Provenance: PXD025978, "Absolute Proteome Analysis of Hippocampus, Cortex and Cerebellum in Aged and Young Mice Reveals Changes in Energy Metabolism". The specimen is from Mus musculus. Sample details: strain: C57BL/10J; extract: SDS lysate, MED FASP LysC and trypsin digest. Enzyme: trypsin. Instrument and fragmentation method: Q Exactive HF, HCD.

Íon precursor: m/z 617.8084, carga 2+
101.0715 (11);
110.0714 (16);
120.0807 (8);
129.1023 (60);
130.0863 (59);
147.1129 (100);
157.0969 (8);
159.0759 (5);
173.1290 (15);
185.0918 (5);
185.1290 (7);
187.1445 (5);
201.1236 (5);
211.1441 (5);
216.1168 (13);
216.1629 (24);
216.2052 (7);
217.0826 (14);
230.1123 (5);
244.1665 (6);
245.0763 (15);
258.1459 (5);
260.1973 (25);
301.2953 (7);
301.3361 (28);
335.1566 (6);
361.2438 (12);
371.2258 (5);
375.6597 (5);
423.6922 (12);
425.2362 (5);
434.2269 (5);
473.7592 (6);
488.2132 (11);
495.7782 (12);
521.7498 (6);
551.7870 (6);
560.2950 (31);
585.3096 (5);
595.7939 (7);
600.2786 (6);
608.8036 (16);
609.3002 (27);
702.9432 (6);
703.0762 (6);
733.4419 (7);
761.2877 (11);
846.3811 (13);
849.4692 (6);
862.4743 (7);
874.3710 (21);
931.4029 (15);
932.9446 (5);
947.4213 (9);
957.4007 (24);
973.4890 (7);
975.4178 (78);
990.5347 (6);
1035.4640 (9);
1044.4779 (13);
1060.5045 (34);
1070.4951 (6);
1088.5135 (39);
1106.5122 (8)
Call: DEQERCITIK
Conf.: 99%
Close rivals: nothing close
Modified residues: none
Chemical formula: C50H87N15O19S
Precursor mass error: -0.1 ppm
Species: Mus musculus
Neutral mass: 1233.602 Da
Ion assignments: 101.0715 [immonium Q], 129.1023 [y1-H2O], 130.0863 [y1-NH3], 147.1129 [y1], 217.0826 [a2], 245.0763 [b2], 260.1973 [y2], 361.2438 [y3], 488.2132 [b8 2+], 495.7782 [y8 2+], 551.7870 [y9-NH3 2+], 560.2950 [y9 2+], 608.8036 [parent-H2O 2+], 609.3002 [parent-NH3 2+], 733.4419 [y6], 761.2877 [b6], 846.3811 [a7], 862.4743 [y7], 874.3710 [b7], 947.4213 [a8], 957.4007 [b8-H2O], 975.4178 [b8], 990.5347 [y8], 1060.5045 [a9], 1070.4951 [b9-H2O], 1088.5135 [b9]